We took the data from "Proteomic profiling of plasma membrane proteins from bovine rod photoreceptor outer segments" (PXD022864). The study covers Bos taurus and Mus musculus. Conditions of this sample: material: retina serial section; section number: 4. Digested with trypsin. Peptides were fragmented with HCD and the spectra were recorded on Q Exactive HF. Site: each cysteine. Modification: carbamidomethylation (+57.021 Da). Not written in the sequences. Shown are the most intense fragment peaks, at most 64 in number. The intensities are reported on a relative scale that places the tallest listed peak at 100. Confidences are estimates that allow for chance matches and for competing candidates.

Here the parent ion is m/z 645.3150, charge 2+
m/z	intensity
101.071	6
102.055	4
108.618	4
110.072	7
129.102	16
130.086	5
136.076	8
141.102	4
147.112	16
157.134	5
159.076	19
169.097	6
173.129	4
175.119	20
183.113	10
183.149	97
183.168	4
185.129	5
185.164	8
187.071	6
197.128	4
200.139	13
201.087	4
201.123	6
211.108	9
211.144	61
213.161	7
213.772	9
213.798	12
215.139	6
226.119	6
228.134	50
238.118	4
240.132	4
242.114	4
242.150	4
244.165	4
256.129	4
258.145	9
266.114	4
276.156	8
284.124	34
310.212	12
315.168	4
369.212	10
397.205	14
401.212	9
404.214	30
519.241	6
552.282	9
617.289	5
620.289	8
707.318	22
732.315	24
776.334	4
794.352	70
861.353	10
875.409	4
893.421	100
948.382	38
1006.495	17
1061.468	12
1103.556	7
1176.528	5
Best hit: DAPIVSSTDGAEK
Probability correct: 0.99
PTMs: none; Monoisotopic mass: 1288.6147 Da; Precursor error: +0.6 ppm; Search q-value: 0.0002; Protein match: Solute carrier family 25 member 33 (Slc25a33, Q3TZX3); Protein positions: 216-228; Neutral mass: 1288.615 Da
Peak annotations:
102.055: immonium E
129.102: y1-H2O
130.086: y1-NH3
141.102: internal AP-CO
147.112: y1
159.076: a2
169.097: internal AP
183.149: internal PI-CO
185.164: internal IV-CO
187.071: b2
201.087: internal AE
211.144: internal PI
213.161: internal IV
256.129: a3
258.145: y2-H2O
266.114: b3-H2O
276.156: y2
284.124: b3
310.212: internal PIV
369.212: a4
397.205: b4
404.214: y4
519.241: y5
552.282: y11^2
620.289: y6
707.318: y7
776.334: y8-H2O
794.352: y8
875.409: y9-H2O
893.421: y9
1006.495: y10
1103.556: y11
Another precursor seems to contribute: INISEGNCPER (2+), giving y1 175.119, b2 228.134, y3 401.212, y7 861.353, y8 948.382, y9 1061.468